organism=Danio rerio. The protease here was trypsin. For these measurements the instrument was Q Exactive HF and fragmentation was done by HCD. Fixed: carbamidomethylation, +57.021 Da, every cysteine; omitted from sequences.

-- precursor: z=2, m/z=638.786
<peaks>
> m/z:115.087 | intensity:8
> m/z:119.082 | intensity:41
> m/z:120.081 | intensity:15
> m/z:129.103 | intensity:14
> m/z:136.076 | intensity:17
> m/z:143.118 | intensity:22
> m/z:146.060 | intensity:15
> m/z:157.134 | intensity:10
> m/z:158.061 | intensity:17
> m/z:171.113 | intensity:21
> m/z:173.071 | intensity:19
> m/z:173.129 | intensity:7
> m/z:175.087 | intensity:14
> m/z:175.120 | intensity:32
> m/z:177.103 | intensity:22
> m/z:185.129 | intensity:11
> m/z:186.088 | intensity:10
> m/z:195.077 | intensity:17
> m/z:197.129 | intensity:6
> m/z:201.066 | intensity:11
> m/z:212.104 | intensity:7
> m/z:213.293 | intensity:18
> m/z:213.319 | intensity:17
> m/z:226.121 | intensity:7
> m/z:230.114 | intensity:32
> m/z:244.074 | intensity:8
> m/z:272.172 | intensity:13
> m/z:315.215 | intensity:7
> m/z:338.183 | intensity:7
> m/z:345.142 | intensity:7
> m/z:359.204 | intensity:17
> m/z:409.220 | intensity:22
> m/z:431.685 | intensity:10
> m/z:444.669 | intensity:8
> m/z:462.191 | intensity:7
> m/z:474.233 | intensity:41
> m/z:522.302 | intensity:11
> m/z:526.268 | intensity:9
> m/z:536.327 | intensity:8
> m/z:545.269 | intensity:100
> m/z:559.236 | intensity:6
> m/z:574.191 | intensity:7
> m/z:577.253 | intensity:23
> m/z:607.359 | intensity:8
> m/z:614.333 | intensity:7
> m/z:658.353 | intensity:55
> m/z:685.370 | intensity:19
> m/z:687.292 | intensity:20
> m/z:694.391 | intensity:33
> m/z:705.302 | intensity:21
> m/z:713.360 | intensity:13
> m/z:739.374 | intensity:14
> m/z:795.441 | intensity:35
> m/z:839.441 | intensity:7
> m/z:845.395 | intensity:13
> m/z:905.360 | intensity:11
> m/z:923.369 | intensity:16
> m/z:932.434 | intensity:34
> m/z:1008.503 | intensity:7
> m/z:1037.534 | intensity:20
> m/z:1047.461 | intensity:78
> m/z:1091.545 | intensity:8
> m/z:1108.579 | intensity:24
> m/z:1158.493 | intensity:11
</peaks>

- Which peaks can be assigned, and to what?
  175.120 = y1, 338.183 = y2, 409.220 = y3, 522.302 = y4, 685.370 = y5, 845.395 = y6, 932.434 = y7, 1047.461 = y8, 230.114 = b2, 345.142 = b3, 1158.493 = y9-NH3, 212.104 = b2-H2O, 574.191 = b5-H2O, 136.076 = immonium Y

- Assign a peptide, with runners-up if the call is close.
  TQDSCYLAYR
Reliability: almost certain, 99%

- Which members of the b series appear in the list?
  b2 and b3.